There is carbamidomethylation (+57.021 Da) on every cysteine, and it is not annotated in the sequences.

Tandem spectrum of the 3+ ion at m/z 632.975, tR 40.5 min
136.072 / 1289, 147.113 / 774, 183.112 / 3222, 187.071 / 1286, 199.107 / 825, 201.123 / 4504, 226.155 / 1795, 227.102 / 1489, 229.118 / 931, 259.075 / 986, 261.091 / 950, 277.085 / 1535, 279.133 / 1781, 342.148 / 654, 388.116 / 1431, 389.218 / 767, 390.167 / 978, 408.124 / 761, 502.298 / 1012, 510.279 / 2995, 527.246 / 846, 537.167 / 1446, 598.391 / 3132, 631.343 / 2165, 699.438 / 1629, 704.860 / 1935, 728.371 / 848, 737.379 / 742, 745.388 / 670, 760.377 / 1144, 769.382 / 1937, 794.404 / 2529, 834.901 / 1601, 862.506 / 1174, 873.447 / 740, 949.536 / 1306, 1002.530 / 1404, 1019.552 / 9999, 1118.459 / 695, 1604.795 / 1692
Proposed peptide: EVMEM(+15.99)EIPKYELNQK
Match confidence: 0.99
Modifications: oxidation on M5
Chemical formula: C82H133N19O28S2
Share of listed intensity explained: 68%
Bonds covered: 9 of 14
From protein: Pyruvate decarboxylase (SMACR_04539, A0A8S8ZR47)
Species: Sordaria macrospora
Measured neutral mass: 1895.903 Da
Residues whose order the peaks leave open: E1-V2, M5-I7, P8-K9, N13-Q14
Identified fragments: y1 147.113 | a2 201.123 | int. PK 226.155 | b2 229.118 | int. EM(+15.99)-H2O 259.075 | int. ME 261.091 | int. EM(+15.99) 277.085 | b3-H2O 342.148 | y3 389.218 | int. M(+15.99)EI 390.167 | int. MEM(+15.99) 408.124 | y4 502.298 | y8++ 510.279 | int. MEM(+15.99)E 537.167 | y5 631.343 | y11++ 704.860 | y12-CH4SO++ 737.379 | int. PKYELN 745.388 | y12-H2O++ 760.377 | y12++ 769.382 | y6 794.404 | y13++ 834.901 | y8-NH3 1002.530 | y8 1019.552 | y13-CH4SO 1604.795
Probable co-eluting peptide: ADESYTPGAIIK [z=2] - b2 187.071 | y6 598.391 | y7 699.438 | y8 862.506 | y9 949.536

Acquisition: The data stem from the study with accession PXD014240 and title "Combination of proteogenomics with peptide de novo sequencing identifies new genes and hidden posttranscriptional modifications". Sample from Sordaria macrospora. The sample: strain: R19027 (wild type); genotype: wild type; genome: PRJNA391581; material: mycelium; time: 7 days; medium: BMM liquid medium; method: trypsin digestion, pH 8. The sample was digested using trypsin.